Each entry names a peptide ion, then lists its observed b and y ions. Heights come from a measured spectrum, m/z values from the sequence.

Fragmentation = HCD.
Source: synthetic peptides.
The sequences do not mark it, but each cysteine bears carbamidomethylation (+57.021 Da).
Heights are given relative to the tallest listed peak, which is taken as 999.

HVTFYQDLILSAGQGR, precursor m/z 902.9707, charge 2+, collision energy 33
175.119,190 = y1; 237.135,840 = b2; 338.182,137 = b3; 401.233,74 = y8(2+); 417.220,62 = y4
485.251,65 = b4; 488.258,58 = y5; 575.290,249 = y6; 648.314,54 = b5; 688.374,168 = y7
801.458,120 = y8; 891.400,64 = b7; 914.542,290 = y9; 1029.569,222 = y10; 1117.568,60 = b9
1157.627,327 = y11; 1320.691,347 = y12; 1467.759,308 = y13; 1568.807,999 = y14; 1667.875,107 = y15

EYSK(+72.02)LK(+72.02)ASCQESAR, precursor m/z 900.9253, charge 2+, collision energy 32
175.119,695 = y1; 246.156,285 = y2; 293.113,985 = b2; 333.188,999 = y3; 380.145,354 = b3
462.231,300 = y4; 526.269,264 = b8(2+); 580.261,650 = b4; 590.289,673 = y5; 693.345,234 = b5
813.869,75 = b13(2+); 893.461,44 = b6; 964.499,125 = b7; 1221.589,132 = y10

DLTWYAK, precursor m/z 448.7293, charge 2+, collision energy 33
147.113,590 = y1; 218.150,646 = y2; 229.118,408 = b2; 330.166,60 = b3; 381.213,999 = y3
567.293,473 = y4; 668.340,897 = y5

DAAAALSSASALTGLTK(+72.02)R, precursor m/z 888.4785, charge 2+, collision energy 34
175.119,849 = y1; 187.071,220 = b2; 258.108,540 = b3; 329.146,589 = b4; 400.183,530 = b5
476.283,174 = y3; 513.267,133 = b6; 646.388,206 = y5; 747.436,220 = y6; 860.520,310 = y7
931.557,287 = y8; 1018.589,575 = y9; 1089.626,249 = y10; 1176.658,398 = y11; 1263.690,999 = y12
1376.774,278 = y13; 1447.812,146 = y14

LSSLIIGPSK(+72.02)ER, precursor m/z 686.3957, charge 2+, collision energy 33
175.119,108 = y1; 201.123,100 = b2; 288.155,147 = b3; 304.162,12 = y2; 401.239,219 = b4
429.738,7 = y7(2+); 514.324,90 = b5; 591.310,11 = y4; 688.362,334 = y5; 745.384,999 = y6
858.468,936 = y7; 971.552,308 = y8; 1084.636,44 = y9; 1171.668,55 = y10; 1258.700,24 = y11

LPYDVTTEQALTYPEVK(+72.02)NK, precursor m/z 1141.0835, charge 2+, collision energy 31
147.113,61 = y1; 211.144,120 = b2; 261.156,204 = y2; 374.207,83 = b3; 461.272,347 = y3
489.234,292 = b4; 560.340,185 = y4; 588.303,219 = b5; 681.867,33 = y11(2+); 689.350,181 = b6
786.436,999 = y6; 790.398,59 = b7; 919.441,67 = b8; 949.499,260 = y7; 954.483,10 = y16(2+)
1047.499,110 = b9; 1050.547,340 = y8; 1118.536,201 = b10; 1163.631,113 = y9; 1231.620,62 = b11
1234.668,240 = y10; 1332.668,5 = b12; 1362.726,140 = y11; 1491.769,175 = y12; 1592.817,85 = y13
1693.864,180 = y14; 1792.933,20 = y15; 1820.895,13 = b16; 1907.960,10 = y16

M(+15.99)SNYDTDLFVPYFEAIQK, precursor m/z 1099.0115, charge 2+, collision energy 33
147.113,46 = y1; 235.075,434 = b2; 275.171,114 = y2; 349.118,288 = b3; 388.255,114 = y3
459.293,236 = y4; 512.181,150 = b4; 588.335,136 = y5; 627.208,81 = b5; 728.256,24 = b6
735.404,154 = y6; 843.283,63 = b7; 898.467,51 = y7; 956.367,56 = b8; 995.520,999 = y8
1094.588,245 = y9; 1103.435,20 = b9; 1202.503,21 = b10; 1241.656,138 = y10; 1354.741,59 = y11
1469.767,44 = y12; 1570.815,38 = y13; 1609.688,55 = b13; 1685.842,34 = y14